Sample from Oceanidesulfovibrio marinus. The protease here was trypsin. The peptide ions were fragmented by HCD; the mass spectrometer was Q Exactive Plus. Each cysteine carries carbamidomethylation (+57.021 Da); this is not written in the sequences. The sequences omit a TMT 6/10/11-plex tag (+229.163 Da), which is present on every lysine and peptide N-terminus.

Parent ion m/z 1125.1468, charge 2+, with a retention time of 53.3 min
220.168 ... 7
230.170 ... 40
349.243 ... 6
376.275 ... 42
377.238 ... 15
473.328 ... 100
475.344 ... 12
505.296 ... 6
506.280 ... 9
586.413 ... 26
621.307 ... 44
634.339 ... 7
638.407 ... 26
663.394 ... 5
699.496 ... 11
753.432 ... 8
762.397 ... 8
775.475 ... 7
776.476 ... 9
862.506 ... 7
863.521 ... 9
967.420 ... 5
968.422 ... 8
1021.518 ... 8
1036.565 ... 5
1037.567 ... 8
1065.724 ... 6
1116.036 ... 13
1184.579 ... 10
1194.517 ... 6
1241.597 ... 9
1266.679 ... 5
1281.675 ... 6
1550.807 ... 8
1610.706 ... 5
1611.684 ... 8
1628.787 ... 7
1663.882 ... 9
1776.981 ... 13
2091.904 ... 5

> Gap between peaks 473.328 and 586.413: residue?
That is a gap of 113.085, so it matches leucine or isoleucine (L/I) (residue mass 113.084).

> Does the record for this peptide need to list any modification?
No modifications to list.

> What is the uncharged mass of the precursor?
The m/z less the proton mass (1.00728), all multiplied by 2, is 2248.279 Da.

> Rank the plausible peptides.
FQEQTGTYGPLVILPK
Match confidence: 0.90

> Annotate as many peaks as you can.
230.17,intact tag
349.24,a1
376.28,y1
377.24,b1
473.33,y2
505.30,b2
586.41,y3
634.34,b3
699.50,y4
762.40,b4
1021.52,b7
1065.72,y8
1184.58,b8
1241.60,b9
1550.81,b12
1663.88,b13
1776.98,b14

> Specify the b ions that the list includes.
b1, b2, b3, b4, b7, b8, b9, b12, b13 and b14.

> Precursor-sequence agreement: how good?
The calculated m/z equals 1125.1509; accordingly, the error equals -3.7 ppm.

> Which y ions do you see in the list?
y1, y2, y3, y4 and y8.